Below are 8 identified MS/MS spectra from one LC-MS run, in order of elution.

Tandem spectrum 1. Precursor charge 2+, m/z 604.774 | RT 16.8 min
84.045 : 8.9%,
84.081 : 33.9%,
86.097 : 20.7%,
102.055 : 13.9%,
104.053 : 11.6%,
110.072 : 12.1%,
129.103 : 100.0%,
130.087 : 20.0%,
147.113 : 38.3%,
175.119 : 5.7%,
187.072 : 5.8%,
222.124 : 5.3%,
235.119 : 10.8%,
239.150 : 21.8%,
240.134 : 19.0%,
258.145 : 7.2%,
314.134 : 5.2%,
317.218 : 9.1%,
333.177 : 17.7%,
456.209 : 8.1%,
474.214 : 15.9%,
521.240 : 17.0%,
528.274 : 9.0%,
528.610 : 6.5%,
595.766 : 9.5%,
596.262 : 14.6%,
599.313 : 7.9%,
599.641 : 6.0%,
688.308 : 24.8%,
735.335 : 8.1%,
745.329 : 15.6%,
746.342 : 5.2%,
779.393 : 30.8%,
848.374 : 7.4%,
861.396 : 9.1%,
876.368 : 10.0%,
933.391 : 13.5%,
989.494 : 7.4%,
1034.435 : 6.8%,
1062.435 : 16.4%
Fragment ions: 84.045: imm(E-H2O) | 84.081: imm(K-NH3) | 102.055: imm(E) | 104.053: imm(M) | 129.103: y1-H2O+ | 130.087: y1-NH3+ | 147.113: y1+ | 187.072: GE internal | 258.145: y2-H2O+ | 333.177: y3+ | 474.214: b4+ | 521.240: y5+ | 595.766: parent-H2O++ | 596.262: parent-NH3++ | 688.308: b6+ | 735.335: y7+ | 745.329: b7+ | 746.342: b7+ M+1 | 848.374: a8+ | 876.368: b8+ | 933.391: b9+ | 1034.435: y10-H2O+ | 1062.435: b10+
Proposed sequence: RAMDVDGMGEK
Chance of being right: 99%

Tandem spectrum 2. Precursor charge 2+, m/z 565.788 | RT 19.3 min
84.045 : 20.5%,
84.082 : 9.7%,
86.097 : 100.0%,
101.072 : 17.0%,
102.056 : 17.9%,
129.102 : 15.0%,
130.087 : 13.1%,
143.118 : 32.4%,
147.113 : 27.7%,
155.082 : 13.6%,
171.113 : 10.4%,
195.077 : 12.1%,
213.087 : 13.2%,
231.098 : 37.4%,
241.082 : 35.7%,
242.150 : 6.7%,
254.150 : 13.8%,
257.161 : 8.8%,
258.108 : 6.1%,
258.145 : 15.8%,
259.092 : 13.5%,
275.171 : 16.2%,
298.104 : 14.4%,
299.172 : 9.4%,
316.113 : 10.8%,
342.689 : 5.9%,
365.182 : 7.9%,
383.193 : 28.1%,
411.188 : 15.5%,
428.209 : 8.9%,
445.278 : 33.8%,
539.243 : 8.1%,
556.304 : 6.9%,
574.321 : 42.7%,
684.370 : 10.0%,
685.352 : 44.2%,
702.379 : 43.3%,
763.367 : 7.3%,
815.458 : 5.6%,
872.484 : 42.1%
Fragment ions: 84.045: imm(E-H2O) | 84.082: imm(K-NH3) | 86.097: imm(L/I) | 101.072: imm(Q) | 102.056: a1+ | 129.102: y1-H2O+ | 130.087: y1-NH3+ | 143.118: GL-CO internal | 147.113: y1+ | 171.113: GL internal | 231.098: a2+ | 241.082: b2-H2O+ | 242.150: LQ internal | 257.161: y2-H2O+ | 258.108: QE internal | 258.145: y2-NH3+ | 259.092: b2+ | 275.171: y2+ | 298.104: b3-H2O+ | 299.172: GLQ internal | 316.113: b3+ | 342.689: y6-H2O++ | 411.188: b4-H2O+ | 428.209: EGLQ internal | 445.278: y4+ | 539.243: b5-H2O+ | 556.304: y5-H2O+ | 574.321: y5+ | 684.370: y6-H2O+ | 685.352: y6-NH3+ | 702.379: y6+ | 815.458: y7+ | 872.484: y8+
Proposed sequence: EEGLQEGLQK
Chance of being right: 99%

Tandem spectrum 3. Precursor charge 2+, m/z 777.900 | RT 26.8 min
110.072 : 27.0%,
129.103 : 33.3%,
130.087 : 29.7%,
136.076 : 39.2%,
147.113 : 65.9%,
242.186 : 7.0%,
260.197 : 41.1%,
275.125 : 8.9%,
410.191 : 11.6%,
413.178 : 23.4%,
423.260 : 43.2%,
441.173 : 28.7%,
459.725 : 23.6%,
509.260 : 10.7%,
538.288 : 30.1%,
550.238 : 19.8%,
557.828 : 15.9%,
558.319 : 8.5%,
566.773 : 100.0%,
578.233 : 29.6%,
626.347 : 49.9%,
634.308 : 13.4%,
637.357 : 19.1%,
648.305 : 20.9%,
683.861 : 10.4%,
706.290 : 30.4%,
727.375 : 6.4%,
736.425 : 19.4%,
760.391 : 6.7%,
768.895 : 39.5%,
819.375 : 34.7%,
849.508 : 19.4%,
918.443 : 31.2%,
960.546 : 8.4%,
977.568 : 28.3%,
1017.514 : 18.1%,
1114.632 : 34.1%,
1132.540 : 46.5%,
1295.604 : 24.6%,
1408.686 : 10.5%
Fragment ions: 110.072: imm(H) | 129.103: y1-H2O+ | 130.087: y1-NH3+ | 136.076: imm(Y) | 147.113: y1+ | 242.186: y2-H2O+ | 260.197: y2+ | 275.125: HH internal | 410.191: b7++ | 413.178: a4+ | 423.260: y3+ | 441.173: b4+ | 459.725: b8++ | 509.260: b9++ | 538.288: y4+ | 550.238: a5+ | 566.773: b10++ | 578.233: b5+ | 626.347: y10++ | 637.357: y5+ | 648.305: b11++ | 683.861: y11++ | 706.290: b6+ | 727.375: y12++ | 736.425: y6+ | 768.895: parent-H2O++ | 819.375: b7+ | 849.508: y7+ | 918.443: b8+ | 960.546: y8-NH3+ | 977.568: y8+ | 1017.514: b9+ | 1114.632: y9+ | 1132.540: b10+ | 1295.604: b11+ | 1408.686: b12+
Proposed sequence: TSDHHQIVVDYLK
Chance of being right: 99%

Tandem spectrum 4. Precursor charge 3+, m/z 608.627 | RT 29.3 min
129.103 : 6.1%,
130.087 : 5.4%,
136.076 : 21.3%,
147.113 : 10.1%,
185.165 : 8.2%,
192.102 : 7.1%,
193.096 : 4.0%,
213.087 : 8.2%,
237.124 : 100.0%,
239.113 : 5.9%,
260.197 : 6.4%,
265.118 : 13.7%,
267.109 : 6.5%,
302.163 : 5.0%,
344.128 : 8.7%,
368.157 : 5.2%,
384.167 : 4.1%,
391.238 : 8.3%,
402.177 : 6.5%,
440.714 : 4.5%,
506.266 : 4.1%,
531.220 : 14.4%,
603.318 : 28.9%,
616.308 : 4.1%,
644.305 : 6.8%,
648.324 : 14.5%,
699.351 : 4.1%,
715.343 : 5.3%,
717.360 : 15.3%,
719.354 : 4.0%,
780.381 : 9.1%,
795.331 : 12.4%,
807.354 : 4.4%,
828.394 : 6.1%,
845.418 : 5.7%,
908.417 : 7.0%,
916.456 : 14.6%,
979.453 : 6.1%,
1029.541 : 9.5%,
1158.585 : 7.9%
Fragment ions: 129.103: y1-H2O+ | 130.087: y1-NH3+ | 136.076: imm(Y) | 147.113: y1+ | 213.087: PD internal | 237.124: a2+ | 239.113: TH internal | 260.197: y2+ | 265.118: b2+ | 267.109: HE internal | 302.163: y5++ | 344.128: PDM internal | 368.157: THE internal | 384.167: YTH-H2O internal | 391.238: y3+ | 402.177: YTH internal | 506.266: y4+ | 531.220: YTHE internal | 603.318: y5+ | 648.324: y11++ | 699.351: y6-H2O+ | 717.360: y6+ | 780.381: y13++ | 795.331: b6+ | 828.394: y7-NH3+ | 845.418: y7+ | 908.417: b7+ | 916.456: y8+ | 979.453: b8+ | 1029.541: y9+ | 1158.585: y10+
Proposed sequence: TYYTHEIAQNPDMLK
Chance of being right: 99%

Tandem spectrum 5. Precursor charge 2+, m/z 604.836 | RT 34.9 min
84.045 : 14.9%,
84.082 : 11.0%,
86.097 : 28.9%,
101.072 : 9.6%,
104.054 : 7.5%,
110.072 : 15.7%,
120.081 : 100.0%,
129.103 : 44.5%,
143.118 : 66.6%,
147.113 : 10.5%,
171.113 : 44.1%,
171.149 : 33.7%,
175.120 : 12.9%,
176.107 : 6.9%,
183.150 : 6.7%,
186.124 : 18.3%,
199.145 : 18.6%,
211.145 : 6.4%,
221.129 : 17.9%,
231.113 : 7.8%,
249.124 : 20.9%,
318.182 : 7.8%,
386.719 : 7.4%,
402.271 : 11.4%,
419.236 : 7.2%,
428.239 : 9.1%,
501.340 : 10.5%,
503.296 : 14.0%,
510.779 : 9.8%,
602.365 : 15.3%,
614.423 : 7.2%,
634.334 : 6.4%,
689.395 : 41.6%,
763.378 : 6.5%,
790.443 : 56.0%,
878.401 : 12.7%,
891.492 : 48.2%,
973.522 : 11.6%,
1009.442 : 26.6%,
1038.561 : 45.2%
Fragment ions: 86.097: imm(L/I) | 120.081: imm(F) | 143.118: a2+ | 171.113: b2+ | 175.120: y1+ | 221.129: FT-CO internal | 231.113: FT-H2O internal | 249.124: FT internal | 318.182: b3+ | 386.719: y7-H2O++ | 503.296: y4+ | 510.779: y9-H2O++ | 602.365: y5+ | 689.395: y6+ | 790.443: y7+ | 891.492: y8+ | 1038.561: y9+
Proposed sequence: AVFTTSVNTLR
Chance of being right: 99%

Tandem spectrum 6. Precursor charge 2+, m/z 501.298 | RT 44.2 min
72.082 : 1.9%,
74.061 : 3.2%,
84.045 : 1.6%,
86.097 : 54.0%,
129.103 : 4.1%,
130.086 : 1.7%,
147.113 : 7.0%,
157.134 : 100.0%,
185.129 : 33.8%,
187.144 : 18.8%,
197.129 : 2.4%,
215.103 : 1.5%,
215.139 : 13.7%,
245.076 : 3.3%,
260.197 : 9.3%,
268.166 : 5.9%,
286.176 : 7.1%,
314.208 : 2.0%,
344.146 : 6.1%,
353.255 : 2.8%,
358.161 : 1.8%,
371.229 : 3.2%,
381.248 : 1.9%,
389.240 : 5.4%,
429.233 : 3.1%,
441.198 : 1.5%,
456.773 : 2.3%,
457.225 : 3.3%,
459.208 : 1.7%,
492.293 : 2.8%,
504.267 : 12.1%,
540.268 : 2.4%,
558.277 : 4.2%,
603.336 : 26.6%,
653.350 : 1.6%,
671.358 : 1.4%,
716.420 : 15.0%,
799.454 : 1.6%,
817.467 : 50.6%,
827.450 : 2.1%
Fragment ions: 72.082: imm(V) | 74.061: imm(T) | 84.045: imm(E-H2O) | 86.097: imm(L/I) | 129.103: y1-H2O+ | 130.086: y1-NH3+ | 147.113: y1+ | 157.134: a2+ | 185.129: b2+ | 187.144: IT-CO internal | 197.129: IT-H2O internal | 215.103: VD internal | 215.139: IT internal | 245.076: DE internal | 260.197: y2+ | 268.166: b3-H2O+ | 286.176: b3+ | 314.208: TLV internal | 344.146: VDE internal | 358.161: DEL internal | 371.229: y3-H2O+ | 381.248: b4-H2O+ | 389.240: y3+ | 429.233: TLVD internal | 456.773: y8-H2O++ | 457.225: LVDE internal | 492.293: parent-H2O++ | 504.267: y4+ | 603.336: y5+ | 716.420: y6+ | 799.454: y7-H2O+ | 817.467: y7+
Proposed sequence: AITLVDELK
Chance of being right: 99%

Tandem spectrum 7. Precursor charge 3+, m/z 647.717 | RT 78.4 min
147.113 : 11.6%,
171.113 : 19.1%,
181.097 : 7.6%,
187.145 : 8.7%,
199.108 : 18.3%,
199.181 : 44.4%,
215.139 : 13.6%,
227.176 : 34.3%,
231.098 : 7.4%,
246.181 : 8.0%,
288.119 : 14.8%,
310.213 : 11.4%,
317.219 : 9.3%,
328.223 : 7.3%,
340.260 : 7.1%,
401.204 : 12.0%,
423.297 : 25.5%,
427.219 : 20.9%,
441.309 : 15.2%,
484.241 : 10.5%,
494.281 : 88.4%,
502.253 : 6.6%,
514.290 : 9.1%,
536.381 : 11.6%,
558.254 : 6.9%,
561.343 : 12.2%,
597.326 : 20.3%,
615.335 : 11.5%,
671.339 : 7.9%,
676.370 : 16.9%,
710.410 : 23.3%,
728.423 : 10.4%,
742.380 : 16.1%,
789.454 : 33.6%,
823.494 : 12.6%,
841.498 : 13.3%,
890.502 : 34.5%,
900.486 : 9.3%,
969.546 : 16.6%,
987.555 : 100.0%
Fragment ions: 147.113: y1+ | 171.113: GI internal | 181.097: PT-H2O internal | 187.145: IT-CO internal | 199.108: PT internal | 199.181: a2+ | 215.139: IT internal | 227.176: b2+ | 231.098: TE internal | 246.181: y2+ | 288.119: TEG internal | 310.213: IIT-H2O internal | 317.219: y3+ | 328.223: IIT internal | 340.260: b3+ | 401.204: ITEG internal | 423.297: b4-H2O+ | 427.219: PTLD internal | 441.309: b4+ | 494.281: y9++ | 536.381: b5-H2O+ | 558.254: PTLDM internal | 561.343: y5+ | 671.339: PTLDML internal | 676.370: y6+ | 789.454: y7+ | 823.494: b8-H2O+ | 841.498: b8+ | 890.502: y8+ | 969.546: y9-H2O+ | 987.555: y9+
Proposed sequence: LIITITEGIPTLDMLAVK
Chance of being right: 99%

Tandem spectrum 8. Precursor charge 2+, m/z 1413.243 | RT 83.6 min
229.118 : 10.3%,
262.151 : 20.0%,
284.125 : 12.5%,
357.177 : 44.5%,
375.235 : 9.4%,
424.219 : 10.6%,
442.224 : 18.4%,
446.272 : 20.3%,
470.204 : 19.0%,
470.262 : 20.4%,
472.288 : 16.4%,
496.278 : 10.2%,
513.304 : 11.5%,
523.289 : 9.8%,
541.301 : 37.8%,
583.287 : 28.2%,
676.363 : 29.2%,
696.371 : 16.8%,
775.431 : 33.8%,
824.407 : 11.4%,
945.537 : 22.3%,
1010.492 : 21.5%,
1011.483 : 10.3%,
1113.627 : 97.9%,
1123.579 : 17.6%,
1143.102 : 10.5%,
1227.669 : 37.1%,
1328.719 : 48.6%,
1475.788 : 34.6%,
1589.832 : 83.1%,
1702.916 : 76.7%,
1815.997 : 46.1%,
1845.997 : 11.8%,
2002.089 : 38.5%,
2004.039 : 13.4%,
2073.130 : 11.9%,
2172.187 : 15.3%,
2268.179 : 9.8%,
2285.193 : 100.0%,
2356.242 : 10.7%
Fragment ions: 229.118: b2+ | 262.151: y2+ | 284.125: APD internal | 357.177: b3+ | 375.235: y3+ | 442.224: EQLA internal | 446.272: y4+ | 470.204: PDAW internal | 470.262: b4+ | 513.304: a5+ | 523.289: b5-H2O+ | 541.301: b5+ | 583.287: PDAWI internal | 676.363: y6+ | 696.371: PDAWII internal | 775.431: y7+ | 824.407: b8+ | 945.537: y9+ | 1010.492: b9+ | 1011.483: b9+ M+1 | 1113.627: y11+ | 1123.579: b10+ | 1143.102: y21++ | 1227.669: y12+ | 1328.719: y13+ | 1475.788: y14+ | 1589.832: y15+ | 1702.916: y16+ | 1815.997: y17+ | 2002.089: y18+ | 2073.130: y19+ | 2268.179: y21-NH3+ | 2285.193: y21+ | 2356.242: y22+
Proposed sequence: VEQLAPDAWIINFTNPAGIVTEAISR
Chance of being right: 99%

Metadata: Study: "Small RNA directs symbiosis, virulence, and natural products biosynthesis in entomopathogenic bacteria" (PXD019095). Organism(s): Photorhabdus laumondii. The digestion used trypsin. Instrument: Q Exactive.